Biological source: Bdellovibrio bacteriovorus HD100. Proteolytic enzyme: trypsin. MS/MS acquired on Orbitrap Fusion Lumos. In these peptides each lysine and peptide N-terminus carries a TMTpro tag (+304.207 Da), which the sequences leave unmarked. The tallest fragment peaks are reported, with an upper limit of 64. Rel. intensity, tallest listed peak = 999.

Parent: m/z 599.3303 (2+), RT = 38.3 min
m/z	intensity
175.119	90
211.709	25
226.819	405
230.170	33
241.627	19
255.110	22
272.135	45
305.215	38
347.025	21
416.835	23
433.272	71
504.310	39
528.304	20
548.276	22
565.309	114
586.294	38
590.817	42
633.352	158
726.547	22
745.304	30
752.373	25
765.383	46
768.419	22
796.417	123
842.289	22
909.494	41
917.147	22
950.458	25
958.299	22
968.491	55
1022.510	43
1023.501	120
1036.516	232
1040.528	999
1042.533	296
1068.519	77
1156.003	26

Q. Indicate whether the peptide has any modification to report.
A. No, none to report.

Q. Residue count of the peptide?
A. It has 7 residues.

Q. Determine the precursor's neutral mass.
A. 1196.646 Da, where the mass equals 2 times (m/z − 1.00728).

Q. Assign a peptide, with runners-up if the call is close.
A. QAEYLNR (confidence 99%)

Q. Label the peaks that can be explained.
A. 175.12 = y1, 272.14 = y2-17, 305.22 = tag ion, 433.27 = b1, 504.31 = b2, 565.31 = y4, 590.82 = prec-17^2, 633.35 = b3, 765.38 = y6, 768.42 = a4, 796.42 = b4, 909.49 = b5

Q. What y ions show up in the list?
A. y1, y4 and y6.

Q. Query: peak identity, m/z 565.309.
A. The peak at m/z 565.309 is assigned to y4, which represents the last 4 residues (YLNR), charge 1+.

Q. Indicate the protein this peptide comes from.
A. Alpha-amylase (amy, Q6MNM3), residues 187 to 193.